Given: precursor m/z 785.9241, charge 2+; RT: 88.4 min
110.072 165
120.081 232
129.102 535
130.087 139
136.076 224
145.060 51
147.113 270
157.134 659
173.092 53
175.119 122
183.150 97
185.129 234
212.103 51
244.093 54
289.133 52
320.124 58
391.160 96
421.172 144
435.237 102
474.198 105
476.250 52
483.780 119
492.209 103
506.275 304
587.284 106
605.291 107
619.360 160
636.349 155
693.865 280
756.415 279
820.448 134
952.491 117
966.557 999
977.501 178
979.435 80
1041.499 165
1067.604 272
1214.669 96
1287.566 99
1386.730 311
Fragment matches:
y8+ 966.557
a2+ 157.134
y1-H2O+ 129.102
y12+ 1386.730
y4+ 506.275
y12++ 693.865
y6+ 756.415
y9+ 1067.604
y1+ 147.113
b2+ 185.129
immonium F 120.081
immonium H 110.072
y5+ 619.360
y11++ 636.349
internal N[Deamidated]GFT 421.172
y1-NH3+ 130.087
y8++ 483.780
b9+ 952.491
b6+ 605.291
b6-H2O+ 587.284
y3+ 435.237
y10+ 1214.669
internal N[Deamidated]GF 320.124
internal C[Carbamidomethyl]K 289.133
Plausible peptides:
1. ALN[Deamidated]GFTPLHIAC[Carbamidomethyl]KK	very strong, 99%
Monoisotopic mass: 1569.8337 Da; Precursor mass error: -0.1 ppm; Bonds covered: 10 of 13; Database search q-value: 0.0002; Precursor neutral mass: 1569.834 Da

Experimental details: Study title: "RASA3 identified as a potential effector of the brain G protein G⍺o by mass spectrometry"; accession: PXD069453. Material from Mus musculus was analysed. Recorded for this sample: material: whole brain lysate immunoprecipitate; treatment: anti-Gαo IP, GTPγS; dose: 100 µM nucleotide; extract: gel plug in-gel tryptic digest. Proteolysis was carried out with trypsin. The measurements were made on Q Exactive Plus.